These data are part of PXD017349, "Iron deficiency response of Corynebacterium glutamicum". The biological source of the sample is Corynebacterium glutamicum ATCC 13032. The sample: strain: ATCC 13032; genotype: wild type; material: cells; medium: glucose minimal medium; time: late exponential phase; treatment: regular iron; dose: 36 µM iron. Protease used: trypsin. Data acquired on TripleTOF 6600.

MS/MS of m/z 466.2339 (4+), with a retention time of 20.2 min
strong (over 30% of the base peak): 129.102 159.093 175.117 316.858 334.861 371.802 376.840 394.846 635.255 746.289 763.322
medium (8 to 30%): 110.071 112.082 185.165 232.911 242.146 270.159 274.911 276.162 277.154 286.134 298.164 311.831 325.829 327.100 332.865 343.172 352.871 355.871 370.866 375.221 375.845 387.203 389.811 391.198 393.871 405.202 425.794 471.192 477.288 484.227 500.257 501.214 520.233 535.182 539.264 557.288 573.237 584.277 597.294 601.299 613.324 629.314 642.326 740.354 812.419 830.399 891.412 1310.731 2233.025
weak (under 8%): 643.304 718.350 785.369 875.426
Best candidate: IVREDTAWKQDDETR
Confidence: 0.99
Modifications: none
Calculated mass: 1860.8966 Da
Precursor mass error: +5.3 ppm
Bonds covered: 8 of 14
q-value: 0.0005
Source protein: Ribosomal RNA small subunit methyltransferase A (rsmA, Q8NRY1)
Peak labels:
immonium W	159.093
y1	175.117
a2	185.165
y2	276.162
b5-H2O(2+)	298.164
y3-H2O	387.203
y3	405.202
y4	520.233
b5	613.324
y5	635.255
y6-NH3	746.289
y6	763.322
b13-NH3(2+)	785.369
y7	891.412